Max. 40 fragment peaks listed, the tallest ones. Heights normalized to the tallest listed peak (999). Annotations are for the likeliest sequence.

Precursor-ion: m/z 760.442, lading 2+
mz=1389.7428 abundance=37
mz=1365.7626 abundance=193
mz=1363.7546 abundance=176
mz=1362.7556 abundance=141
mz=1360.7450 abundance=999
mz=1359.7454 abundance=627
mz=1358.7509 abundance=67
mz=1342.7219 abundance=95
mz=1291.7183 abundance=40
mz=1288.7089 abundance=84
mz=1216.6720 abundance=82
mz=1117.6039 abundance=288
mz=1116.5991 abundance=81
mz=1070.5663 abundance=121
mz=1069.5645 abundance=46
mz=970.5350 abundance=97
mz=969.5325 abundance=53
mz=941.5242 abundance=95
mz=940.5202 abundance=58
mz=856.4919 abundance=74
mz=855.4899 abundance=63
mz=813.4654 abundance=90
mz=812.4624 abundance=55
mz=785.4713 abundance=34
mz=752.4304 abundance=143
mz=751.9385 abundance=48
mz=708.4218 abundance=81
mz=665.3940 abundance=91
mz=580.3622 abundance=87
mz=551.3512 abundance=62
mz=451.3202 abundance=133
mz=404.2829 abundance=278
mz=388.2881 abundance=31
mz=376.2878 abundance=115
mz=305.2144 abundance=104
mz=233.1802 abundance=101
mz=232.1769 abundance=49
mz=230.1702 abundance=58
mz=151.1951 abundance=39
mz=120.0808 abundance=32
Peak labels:
y1+ +K[+304.2071] 451.3202
y2+ +E 580.3622
y3+ +Q 708.4218
y4+ +F 855.4899
y5+ +N 969.5325
y6+ +F 1116.5991
b1+ +[+304.2071]-V 404.2829
b2+ +F 551.3512
b3+ +N 665.3940
b4+ +F 812.4624
b5+ +Q 940.5202
b6+ +E 1069.5645
a1+ 376.2878
imm(F) 120.0808
intact tag 305.2144
Plausible peptides:
- [+304.2071]-VFNFQEK[+304.2071] - 99%
Mods: a TMTpro tag on the N-terminus and a TMTpro tag on K7; Calculated monoisotopic mass: 1518.8692 Da; Intensity explained: 26%; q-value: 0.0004; Protein: Cytoplasmic dynein 1 heavy chain 1 (Dync1h1, Q9JHU4); Position in protein: 838-844; Neutral mass: 1518.869 Da; Peptide ends: one end was not made by the enzyme; Order taken from the database: none

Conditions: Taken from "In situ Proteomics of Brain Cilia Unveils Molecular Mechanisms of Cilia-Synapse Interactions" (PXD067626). Origin (species): Mus musculus. Streptavidin bead enrichment of biotinylated proteins, on-bead trypsin digestion, TMTpro labelling, pooling, high-pH reversed-phase fractionation (6 or 12 fractions); nanoLC on Accucore C18 with FAIMS on Orbitrap Exploris 480 or Ascend, HCD MS2. Recorded for this sample: extract: streptavidin-enriched biotinylated proteins; fraction: fraction 9. Proteins were subjected to digestion with trypsin. Peptides were fragmented with HCD.